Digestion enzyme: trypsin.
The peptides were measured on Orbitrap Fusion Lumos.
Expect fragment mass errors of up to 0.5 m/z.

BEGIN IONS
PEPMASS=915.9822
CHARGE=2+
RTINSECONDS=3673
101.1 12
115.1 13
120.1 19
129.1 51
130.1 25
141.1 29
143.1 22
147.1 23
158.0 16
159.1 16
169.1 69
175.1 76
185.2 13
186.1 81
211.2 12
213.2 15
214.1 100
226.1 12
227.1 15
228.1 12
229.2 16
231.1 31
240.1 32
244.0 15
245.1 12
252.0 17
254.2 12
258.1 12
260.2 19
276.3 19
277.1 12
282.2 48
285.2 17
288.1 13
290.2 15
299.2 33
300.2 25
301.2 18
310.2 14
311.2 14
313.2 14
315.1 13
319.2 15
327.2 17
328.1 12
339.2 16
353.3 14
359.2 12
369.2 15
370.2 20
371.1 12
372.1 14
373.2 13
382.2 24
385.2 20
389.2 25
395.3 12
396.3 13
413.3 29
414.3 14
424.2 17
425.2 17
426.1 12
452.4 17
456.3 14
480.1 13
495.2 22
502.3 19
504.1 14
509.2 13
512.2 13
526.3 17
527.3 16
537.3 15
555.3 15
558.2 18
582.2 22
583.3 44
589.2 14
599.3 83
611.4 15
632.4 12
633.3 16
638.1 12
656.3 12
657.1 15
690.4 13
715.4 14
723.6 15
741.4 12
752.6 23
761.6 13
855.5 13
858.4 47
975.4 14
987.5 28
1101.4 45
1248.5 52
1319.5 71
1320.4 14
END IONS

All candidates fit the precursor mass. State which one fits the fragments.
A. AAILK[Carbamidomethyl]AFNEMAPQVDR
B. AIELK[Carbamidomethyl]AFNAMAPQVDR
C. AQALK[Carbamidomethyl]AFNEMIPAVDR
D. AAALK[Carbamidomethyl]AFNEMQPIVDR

Answer: D, AAALK[Carbamidomethyl]AFNEMQPIVDR. b and y ions matched: 5 for A, 4 for B, 4 for C and 16 for D.

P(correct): 0.90
Annotation: 175.1 [y1] | 290.2 [y2] | 389.2 [y3] | 502.3 [y4] | 599.3 [y5] | 858.4 [y7] | 987.5 [y8] | 1101.4 [y9] | 1248.5 [y10] | 1319.5 [y11] | 143.1 [b2] | 214.1 [b3] | 327.2 [b4] | 512.2 [b5] | 583.3 [b6] | 158.0 [y1-NH3] | 372.1 [y3-NH3] | 495.2 [b5-NH3] | 186.1 [a3] | 299.2 [a4] | 555.3 [a6] | 120.1 [imm F] | 1320.4 [y11 iso1]